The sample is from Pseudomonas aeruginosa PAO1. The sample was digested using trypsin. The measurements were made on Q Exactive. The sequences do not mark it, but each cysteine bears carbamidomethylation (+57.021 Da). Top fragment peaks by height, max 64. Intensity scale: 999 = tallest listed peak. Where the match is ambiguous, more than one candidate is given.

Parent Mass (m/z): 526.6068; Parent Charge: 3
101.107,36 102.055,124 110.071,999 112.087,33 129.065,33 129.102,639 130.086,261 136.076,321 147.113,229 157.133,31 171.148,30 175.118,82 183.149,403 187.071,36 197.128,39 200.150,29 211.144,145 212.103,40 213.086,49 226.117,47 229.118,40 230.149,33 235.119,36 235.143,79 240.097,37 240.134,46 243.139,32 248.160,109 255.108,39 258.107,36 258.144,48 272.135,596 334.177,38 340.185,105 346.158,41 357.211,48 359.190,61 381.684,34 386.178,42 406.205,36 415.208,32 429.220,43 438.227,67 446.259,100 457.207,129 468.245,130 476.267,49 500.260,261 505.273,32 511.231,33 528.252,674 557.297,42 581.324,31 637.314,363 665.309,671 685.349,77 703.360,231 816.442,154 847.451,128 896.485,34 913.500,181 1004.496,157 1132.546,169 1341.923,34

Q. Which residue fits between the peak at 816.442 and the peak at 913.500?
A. The step is 97.058; proline (P) has residue mass 97.053 and matches it.

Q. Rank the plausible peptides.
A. RN[Deamidated]NAAHPIEQIGEK
How sure: confident

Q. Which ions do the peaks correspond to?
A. imm K at 101.107; imm E at 102.055; imm H at 110.071; imm R-17 at 112.087; y1-18 at 129.102; y1-17 at 130.086; y1 at 147.113; internal PI-28 at 183.149; internal GE at 187.071; internal PI at 211.144; internal HP at 235.119; internal EQ-18 at 240.097; b2-17 at 255.108; internal EQ at 258.107; y2-18 at 258.144; b2 at 272.135; internal PIE at 340.185; b7^2+ at 381.684; b3 at 386.178; b8-18^2+ at 429.220; b8^2+ at 438.227; y4 at 446.259; internal PIEQ at 468.245; a5 at 500.260; b5-17 at 511.231; b5 at 528.252; y5-17 at 557.297; internal PIEQI at 581.324; a6 at 637.314; b6 at 665.309; y6-18 at 685.349; y6 at 703.360; y7 at 816.442; y8 at 913.500; b9 at 1004.496; b10 at 1132.546

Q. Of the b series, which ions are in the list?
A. b2, b3, b5, b6, b7, b8, b9 and b10.

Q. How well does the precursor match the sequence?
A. Calculated m/z 526.6059 implies an error of +1.8 ppm.

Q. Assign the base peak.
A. The signal at m/z 110.071 corresponds to imm H, namely the immonium ion of histidine.